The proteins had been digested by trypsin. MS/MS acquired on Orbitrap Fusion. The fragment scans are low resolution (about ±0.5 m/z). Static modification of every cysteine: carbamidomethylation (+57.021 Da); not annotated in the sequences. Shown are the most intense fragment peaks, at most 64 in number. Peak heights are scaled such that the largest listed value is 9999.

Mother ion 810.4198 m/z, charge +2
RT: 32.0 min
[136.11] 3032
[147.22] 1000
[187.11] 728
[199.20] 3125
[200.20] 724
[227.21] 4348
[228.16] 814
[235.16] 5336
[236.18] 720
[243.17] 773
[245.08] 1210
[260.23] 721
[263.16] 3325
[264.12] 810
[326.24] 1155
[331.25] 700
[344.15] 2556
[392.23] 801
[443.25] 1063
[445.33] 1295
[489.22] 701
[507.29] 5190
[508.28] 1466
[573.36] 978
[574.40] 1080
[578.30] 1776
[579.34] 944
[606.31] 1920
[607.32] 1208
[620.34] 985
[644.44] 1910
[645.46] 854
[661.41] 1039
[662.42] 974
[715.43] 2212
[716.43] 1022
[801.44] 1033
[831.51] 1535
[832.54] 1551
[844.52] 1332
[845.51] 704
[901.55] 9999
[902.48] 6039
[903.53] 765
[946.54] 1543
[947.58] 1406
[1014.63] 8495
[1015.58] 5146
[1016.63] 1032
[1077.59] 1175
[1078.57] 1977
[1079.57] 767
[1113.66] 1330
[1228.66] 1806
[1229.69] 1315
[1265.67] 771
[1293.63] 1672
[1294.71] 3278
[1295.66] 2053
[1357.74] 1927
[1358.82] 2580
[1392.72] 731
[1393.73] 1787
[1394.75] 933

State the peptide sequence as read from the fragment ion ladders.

Neutral mass 1618.825 Da (precursor m/z 810.4198, 2+).

y series read C-terminus first; origin at water plus a proton (19.018):
y1 147.22: +128.20 = K/Q
y2 260.23: +113.01 = L/I
y3 331.25: +71.02 = A
y4 445.33: +114.08 = N
y5 573.36: +128.03 = K/Q
y6 644.44: +71.08 = A
y7 715.43: +70.99 = A
y8 844.52: +129.09 = E
y9 901.55: +57.03 = G
y10 1014.63: +113.08 = L/I
y11 1113.66: +99.03 = V
y12 1228.66: +115.00 = D
y13 1357.74: +129.08 = E
Step from the last y ion to MH+: 262.09 = possibly D + F, or D + M(+15.99), or M + M, or V + Y (order not shown)

b ladder from the N-terminus, baseline proton = 1.007:
b2 263.16: +262.15 = possibly D + F, or D + M(+15.99), or M + M, or V + Y (order not shown)
b3 392.23: +129.07 = E
b4 507.29: +115.06 = D
b5 606.31: +99.02 = V

These singly charged ions give only part of the sequence: <262.15>EDVLGEAA(K/Q)NAL(K/Q). I and L are not distinguished.

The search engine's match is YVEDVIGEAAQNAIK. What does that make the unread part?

262.15 = YV (calculated 262.132)
The peptide's calculated mass is 1618.820 Da.

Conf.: confident, 99%
Annotated peaks: 147.22 (y1), 235.16 (a2), 243.17 (y2-NH3), 245.08 (b2-H2O), 260.23 (y2), 263.16 (b2), 331.25 (y3), 392.23 (b3), 445.33 (y4), 489.22 (b4-H2O), 507.29 (b4), 508.28 (b4 isotope), 573.36 (y5), 578.30 (a5), 606.31 (b5), 644.44 (y6), 645.46 (y6 isotope), 715.43 (y7), 716.43 (y7 isotope), 801.44 (prec-H2O 2+), 844.52 (y8), 845.51 (y8 isotope), 901.55 (y9), 902.48 (y9 isotope), 1014.63 (y10), 1015.58 (y10 isotope), 1113.66 (y11), 1228.66 (y12), 1229.69 (y12 isotope), 1357.74 (y13)